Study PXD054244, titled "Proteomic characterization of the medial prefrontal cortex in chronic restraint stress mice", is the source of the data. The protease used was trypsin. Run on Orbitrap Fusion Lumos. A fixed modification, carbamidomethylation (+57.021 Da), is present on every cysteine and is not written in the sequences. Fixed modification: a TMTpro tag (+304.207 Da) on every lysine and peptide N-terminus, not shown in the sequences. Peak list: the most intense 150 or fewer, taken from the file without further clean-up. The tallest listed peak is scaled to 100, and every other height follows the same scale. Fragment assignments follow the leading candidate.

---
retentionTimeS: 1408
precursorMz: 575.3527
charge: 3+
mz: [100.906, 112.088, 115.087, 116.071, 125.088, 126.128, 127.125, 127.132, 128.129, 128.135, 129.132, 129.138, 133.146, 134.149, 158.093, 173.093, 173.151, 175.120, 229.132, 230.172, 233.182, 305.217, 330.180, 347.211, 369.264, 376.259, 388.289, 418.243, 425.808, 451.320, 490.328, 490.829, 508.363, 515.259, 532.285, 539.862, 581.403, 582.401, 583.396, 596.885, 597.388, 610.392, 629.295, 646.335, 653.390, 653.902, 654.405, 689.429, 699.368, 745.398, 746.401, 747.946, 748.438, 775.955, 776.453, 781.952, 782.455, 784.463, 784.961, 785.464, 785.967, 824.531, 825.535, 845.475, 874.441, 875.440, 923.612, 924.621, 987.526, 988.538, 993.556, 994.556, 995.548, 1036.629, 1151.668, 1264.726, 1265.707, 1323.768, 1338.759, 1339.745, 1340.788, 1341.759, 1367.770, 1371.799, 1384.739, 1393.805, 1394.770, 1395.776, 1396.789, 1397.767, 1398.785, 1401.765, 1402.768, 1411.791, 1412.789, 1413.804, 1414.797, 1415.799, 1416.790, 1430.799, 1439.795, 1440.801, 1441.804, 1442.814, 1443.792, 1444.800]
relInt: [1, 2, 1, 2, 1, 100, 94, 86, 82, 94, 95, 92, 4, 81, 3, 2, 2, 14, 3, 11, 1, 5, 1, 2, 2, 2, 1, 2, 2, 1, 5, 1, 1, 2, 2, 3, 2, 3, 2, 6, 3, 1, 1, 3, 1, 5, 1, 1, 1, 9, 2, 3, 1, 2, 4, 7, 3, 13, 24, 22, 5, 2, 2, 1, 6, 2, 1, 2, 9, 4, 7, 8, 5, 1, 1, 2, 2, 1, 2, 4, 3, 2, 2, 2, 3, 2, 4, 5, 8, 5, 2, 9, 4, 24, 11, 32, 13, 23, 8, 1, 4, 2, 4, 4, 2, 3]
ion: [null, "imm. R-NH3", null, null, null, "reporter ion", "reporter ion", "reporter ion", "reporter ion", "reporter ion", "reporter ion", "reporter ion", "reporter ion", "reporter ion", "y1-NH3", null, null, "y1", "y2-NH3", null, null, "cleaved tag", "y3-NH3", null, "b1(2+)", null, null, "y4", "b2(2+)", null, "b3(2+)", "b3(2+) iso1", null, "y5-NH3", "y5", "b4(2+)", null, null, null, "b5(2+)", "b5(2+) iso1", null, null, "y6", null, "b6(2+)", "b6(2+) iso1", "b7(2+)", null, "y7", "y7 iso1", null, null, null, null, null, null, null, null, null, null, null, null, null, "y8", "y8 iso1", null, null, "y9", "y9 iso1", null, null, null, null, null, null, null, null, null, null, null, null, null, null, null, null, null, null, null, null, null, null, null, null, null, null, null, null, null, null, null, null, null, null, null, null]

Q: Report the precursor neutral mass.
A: By the relation M = (m/z − 1.00728) × 3, M is 1723.036 Da.

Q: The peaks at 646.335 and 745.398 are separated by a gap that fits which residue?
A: Between the peaks lies a gap of 99.063, matching valine (V), for which the residue mass is 99.068.

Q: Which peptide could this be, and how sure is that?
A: KIEVNNATAR
P(correct): 0.99

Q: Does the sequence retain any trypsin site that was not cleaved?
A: 1 in total, after K1.

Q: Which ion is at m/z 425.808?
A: The ion at m/z 425.808 is b2(2+), corresponding to the first 2 residues (KI), charge 2+.

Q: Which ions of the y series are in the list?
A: y1, y4, y5, y6, y7, y8 and y9.